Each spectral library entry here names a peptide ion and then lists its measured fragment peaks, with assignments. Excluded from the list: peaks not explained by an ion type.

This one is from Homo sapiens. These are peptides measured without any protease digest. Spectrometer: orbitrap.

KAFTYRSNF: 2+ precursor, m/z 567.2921
84.0814 82 K-NH3 immonium
101.1082 8 a1
120.0813 10 F immonium
136.0763 3 Y immonium
166.0868 3 y1
182.1291 4 b2-H2O
183.1133 6 b2-NH3
200.1397 7 b2
329.1975 4 b3-H2O
347.2098 2 b3
484.7542 2 b8 2+
523.2670 3 y4
558.2866 5 precursor-H2O 2+
686.3278 15 y5
769.3586 4 y6-H2O
770.3513 4 y6-NH3
787.3741 42 y6
916.4330 4 y7-H2O
934.4438 95 y7
987.4644 5 y8-H2O
1005.4777 100 y8
1133.5796 64 precursor
Conf.: confident

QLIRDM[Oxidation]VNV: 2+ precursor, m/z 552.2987
84.0442 10 Q-NH3 immonium
86.0974 56 L/I immonium
87.0560 16 N immonium
118.0871 20 y1
214.1195 11 y2-H2O
214.1551 23 a2
215.1033 23 y2-NH3
232.1296 21 y2
378.6918 17 b6-NH3 2+
484.7548 19 b8-H2O 2+
609.3391 27 b5-NH3
756.3713 47 b6-NH3
773.3914 14 b6
798.4469 21 y7-CH4SO
854.4456 16 b7-H2O
855.4381 19 b7-NH3
862.4432 27 y7
872.4623 11 b7
969.4847 100 b8-NH3
Conf.: confident

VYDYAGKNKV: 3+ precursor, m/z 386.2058
84.0816 53 K-NH3 immonium
136.0761 100 Y immonium
235.1440 14 a2
428.2634 7 int(GKNK)
442.1625 4 int(YDY)
447.7393 11 y8 2+
545.3394 18 y5
616.3780 26 y6
779.4508 27 y7
894.4595 9 y8
1057.5330 11 y9
Conf.: confident

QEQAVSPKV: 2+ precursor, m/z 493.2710
70.0641 82 P immonium
72.0816 71 V immonium
84.0451 40 E-H2O immonium
84.0816 48 K-NH3 immonium
101.0718 52 a1
102.0555 27 E immonium
241.0827 27 b2-NH3
246.1826 34 y2
343.2344 71 y3
369.1423 91 b3-NH3
430.2674 100 y4
440.1776 48 b4-NH3
538.2629 25 b5-H2O
600.3749 48 y6
625.2946 46 b6-H2O
868.4575 32 b8
Conf.: confident

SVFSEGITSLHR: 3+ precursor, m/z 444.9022
102.0554 4 E immonium
110.0716 2 H immonium
120.0813 46 F immonium
159.1130 100 a2
175.1196 10 y1
187.0714 2 int(EG)
187.1081 19 b2
189.0871 5 int(TS)
199.0711 2 int(SE-H2O)
207.1129 14 int(FS-CO)
217.0811 3 int(SE)
217.0975 6 int(FS-H2O)
235.1078 10 int(FS)
274.1038 8 int(SEG)
312.1780 8 y2
359.1930 4 int(GITS)
387.1866 2 int(SEGI)
421.1728 4 int(FSEG)
425.2610 6 y3
512.2939 17 y4
596.3190 2 y5-NH3
613.3435 65 y5
726.4247 8 y6
783.4462 46 y7
894.4741 13 y8-H2O
912.4908 25 y8
999.5215 25 y9
1146.5911 9 y10
Conf.: confident

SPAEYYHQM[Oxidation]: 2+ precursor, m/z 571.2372
84.0450 12 E-H2O immonium
101.0714 12 Q immonium
110.0720 32 H immonium
136.0760 11 Y immonium
141.1023 21 int(PA-CO)
157.0975 87 a2
166.0530 10 y1
169.0977 24 int(PA)
185.0926 73 b2
238.1186 17 b3-H2O
256.1292 33 b3
266.1233 13 int(HQ)
276.1012 20 y2-H2O
277.0858 15 y2-NH3
294.1127 18 y2
298.1403 17 int(PAE)
367.1715 16 y3-CH4SO
385.1722 16 b4
431.1736 45 y3
464.1964 16 int(YYH)
594.2360 28 y4
693.2970 15 b6-H2O
757.2935 53 y5
886.3398 50 y6
893.3793 33 y7-CH4SO
957.3776 100 y7
1054.4321 68 y8
Conf.: confident